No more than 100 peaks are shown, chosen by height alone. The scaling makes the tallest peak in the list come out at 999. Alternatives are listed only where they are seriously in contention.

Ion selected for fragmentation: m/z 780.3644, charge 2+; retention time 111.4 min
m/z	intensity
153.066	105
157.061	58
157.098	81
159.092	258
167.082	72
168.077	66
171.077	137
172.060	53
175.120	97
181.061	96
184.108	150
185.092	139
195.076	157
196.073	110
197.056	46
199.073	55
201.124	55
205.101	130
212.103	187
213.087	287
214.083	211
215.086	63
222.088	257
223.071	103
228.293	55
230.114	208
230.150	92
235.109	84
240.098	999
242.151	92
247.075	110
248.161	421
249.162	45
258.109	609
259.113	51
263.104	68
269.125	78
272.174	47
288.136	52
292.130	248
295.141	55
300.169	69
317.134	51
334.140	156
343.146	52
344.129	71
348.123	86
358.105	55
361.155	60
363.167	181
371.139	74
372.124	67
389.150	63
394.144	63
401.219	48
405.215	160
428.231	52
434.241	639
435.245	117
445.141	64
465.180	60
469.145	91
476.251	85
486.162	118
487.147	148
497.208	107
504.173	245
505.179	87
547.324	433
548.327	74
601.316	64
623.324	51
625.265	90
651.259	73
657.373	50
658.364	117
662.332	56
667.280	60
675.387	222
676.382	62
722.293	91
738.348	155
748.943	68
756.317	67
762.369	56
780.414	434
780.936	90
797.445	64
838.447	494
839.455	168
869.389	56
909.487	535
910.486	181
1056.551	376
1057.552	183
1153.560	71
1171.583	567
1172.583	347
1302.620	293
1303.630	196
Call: [Acetyl]-NTMDFAYQLWTK
Match probability: 0.85
Modified residues: acetylation on the N-terminus
Elemental formula: C72H102N16O21S
Mass error: +1.0 ppm
Explained intensity: 69%
Precursor neutral mass: 1558.714 Da
Fragment assignments:
mz,ion
248.161,y2 +TK
434.241,y3 +W
547.324,y4 +L
675.387,y5 +Q
838.447,y6 +Y
909.487,y7 +A
1056.551,y8 +F
1171.583,y9 +D
1302.620,y10 +M
157.061,b1 +[Acetyl]-N
258.109,b2 +T
389.150,b3 +M
504.173,b4 +D
230.150,y2-H2O
657.373,y5-H2O
658.364,y5-NH3
1153.560,y9-H2O
240.098,b2-H2O
371.139,b3-H2O
372.124,b3-NH3
486.162,b4-H2O
487.147,b4-NH3
230.114,a2
361.155,a3
235.109,internal AY
242.151,internal QL
247.075,internal MD
263.104,internal DF
272.174,internal LW-CO
288.136,internal WT
292.130,internal YQ
300.169,internal LW
334.140,internal DFA
348.123,internal TMD
363.167,internal AYQ
394.144,internal MDF
401.219,internal LWT
405.215,internal YQL
428.231,internal QLW
465.180,internal MDFA
476.251,internal AYQL
497.208,internal DFAY
159.092,imm W
249.162,y2 isotope
259.113,b2 isotope
435.245,y3 isotope
505.179,b4 isotope
548.327,y4 isotope
839.455,y6 isotope
910.486,y7 isotope
1057.552,y8 isotope
1172.583,y9 isotope
1303.630,y10 isotope

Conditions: Organism: Bombyx mori. Sample conditions: material: whole animal; time: egg, freshly laid (white); stage: egg. Cleavage enzyme: trypsin. Run on Orbitrap Exploris 480, fragmented with HCD.